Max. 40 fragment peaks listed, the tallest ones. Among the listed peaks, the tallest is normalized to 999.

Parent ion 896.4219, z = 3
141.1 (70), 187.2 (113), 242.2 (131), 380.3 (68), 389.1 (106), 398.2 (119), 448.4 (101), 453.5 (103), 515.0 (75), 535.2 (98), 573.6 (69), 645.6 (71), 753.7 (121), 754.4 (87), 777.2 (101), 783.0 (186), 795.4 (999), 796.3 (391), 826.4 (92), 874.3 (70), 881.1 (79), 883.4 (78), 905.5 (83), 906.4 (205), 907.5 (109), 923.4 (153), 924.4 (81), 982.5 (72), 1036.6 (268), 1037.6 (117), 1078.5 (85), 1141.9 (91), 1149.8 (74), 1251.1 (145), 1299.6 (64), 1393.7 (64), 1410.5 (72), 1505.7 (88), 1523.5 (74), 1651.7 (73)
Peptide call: AN(+0.98)SDDGTYVHDFSLQLQPYSTSLK
Posterior probability: 0.85
Next best: another sequence or form - 0.15
Modifications: deamidation on N2 | Explained intensity: 68% | Bonds covered: 9 of 23 | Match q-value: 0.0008 | Source protein: Apolipoprotein Bb, tandem duplicate 1 isoform X1 (apobb.1, A0A8M2B7H0) | Order not shown by the fragments: A1-N2, S3-D4, D5-S13, P18-Y19, T21-K24
Ions assigned: y7 (795.4), y7 isotope (796.3), y9 (1036.6), b9-H2O or y8-NH3 (906.4), y8 (923.4), y22^2+ (1251.1), y2-H2O (242.2), y7^2+ (398.2), y9 isotope (1037.6), b2 (187.2), b4 (389.1), y4 (448.4), y5 (535.2), b15^2+ (826.4), b14-H2O (1505.7), y8-H2O (905.5), b14 (1523.5), b15 (1651.7), b13 (1410.5), y23-H2O^2+ (1299.6), b13-NH3 (1393.7)

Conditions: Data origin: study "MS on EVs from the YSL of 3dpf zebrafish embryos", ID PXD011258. Material from Danio rerio was analysed. Proteins were subjected to digestion with trypsin. Setup: LTQ Orbitrap, HCD. Fragment m/z values are accurate only to about 0.5.